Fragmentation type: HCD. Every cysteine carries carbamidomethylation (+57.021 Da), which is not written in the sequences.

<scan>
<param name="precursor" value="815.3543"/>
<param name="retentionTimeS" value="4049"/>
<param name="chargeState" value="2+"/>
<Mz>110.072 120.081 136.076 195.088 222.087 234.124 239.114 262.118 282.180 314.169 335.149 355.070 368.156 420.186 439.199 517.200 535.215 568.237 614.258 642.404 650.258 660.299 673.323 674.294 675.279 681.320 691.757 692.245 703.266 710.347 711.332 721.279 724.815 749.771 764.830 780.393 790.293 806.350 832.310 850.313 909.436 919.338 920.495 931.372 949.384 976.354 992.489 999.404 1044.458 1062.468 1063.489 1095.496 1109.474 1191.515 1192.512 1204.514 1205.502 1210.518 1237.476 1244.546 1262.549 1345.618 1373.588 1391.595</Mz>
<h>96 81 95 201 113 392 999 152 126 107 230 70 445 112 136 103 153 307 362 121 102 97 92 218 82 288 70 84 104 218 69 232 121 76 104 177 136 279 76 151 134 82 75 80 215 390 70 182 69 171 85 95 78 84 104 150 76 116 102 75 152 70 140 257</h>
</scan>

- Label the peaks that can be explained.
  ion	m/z
y_3	420.186
y_4	535.215
y_6	721.279
y_7	850.313
y_8	949.384
y_9	1062.468
y_10	1191.515
y_11	1262.549
y_12	1391.595
y_13^2	764.830
b_2	239.114
b_3	368.156
b_4	439.199
b_5	568.237
b_6	681.320
b_7	780.393
b_8	909.436
b_10	1095.496
b_11	1210.518
b_12^2	674.294
b_13^2	724.815
y_4-H2O	517.200
y_6-H2O	703.266
y_7-H2O	832.310
y_8-H2O	931.372
y_9-H2O	1044.458
y_11-H2O	1244.546
y_12-H2O	1373.588
b_11-H2O	1192.512
parent-H2O^2	806.350
internal AEI	314.169
imm H	110.072
imm Y	136.076

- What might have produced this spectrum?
  THEAEIVEGEN[Deamidated]HTY
Posterior probability: 99%

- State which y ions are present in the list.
  y3, y4, y6, y7, y8, y9, y10, y11, y12 and y13.

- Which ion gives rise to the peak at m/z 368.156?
  At m/z 368.156: b_3, corresponding to the first 3 residues (THE), charge 1+.

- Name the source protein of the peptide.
  Filamin-A (FLNA, P21333), residues 2185 to 2198.

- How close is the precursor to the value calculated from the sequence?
  Computed m/z 815.3550, giving -0.9 ppm error.